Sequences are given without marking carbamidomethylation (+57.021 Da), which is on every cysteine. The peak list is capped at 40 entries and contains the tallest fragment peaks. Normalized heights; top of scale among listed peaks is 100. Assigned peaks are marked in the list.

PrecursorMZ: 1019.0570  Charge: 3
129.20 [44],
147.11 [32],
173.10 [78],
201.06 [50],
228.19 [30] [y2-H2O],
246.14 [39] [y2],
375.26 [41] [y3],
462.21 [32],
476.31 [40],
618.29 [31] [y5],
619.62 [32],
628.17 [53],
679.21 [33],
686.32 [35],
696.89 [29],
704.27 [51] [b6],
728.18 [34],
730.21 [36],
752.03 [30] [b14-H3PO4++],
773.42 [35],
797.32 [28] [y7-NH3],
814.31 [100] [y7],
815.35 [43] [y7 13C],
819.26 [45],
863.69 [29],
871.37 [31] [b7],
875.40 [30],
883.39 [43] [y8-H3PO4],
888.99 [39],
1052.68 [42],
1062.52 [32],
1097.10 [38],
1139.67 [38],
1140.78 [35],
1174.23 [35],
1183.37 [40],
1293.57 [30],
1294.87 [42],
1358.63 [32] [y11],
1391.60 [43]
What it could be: {"ESVHNHS[+79.9663]DGDDVDIPM[+15.9949]DDS[+79.9663]PVNEEAR": "60%", "ES[+79.9663]VHNHSDGDDVDIPM[+15.9949]DDS[+79.9663]PVNEEAR": "25%"}
Protein: Serine/arginine (SR)-type shuttling mRNA binding protein HRB1 (HRB1, P38922) | Protein positions: 337-362 | Taxon: Saccharomyces cerevisiae

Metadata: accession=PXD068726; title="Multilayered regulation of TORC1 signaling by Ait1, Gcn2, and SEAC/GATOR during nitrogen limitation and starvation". In terms of species, the sample is from Saccharomyces cerevisiae. The protein sample was treated with trypsin for digestion. Instrument: Orbitrap Fusion Lumos. Low-resolution MS/MS; allow 0.5 m/z on fragment masses.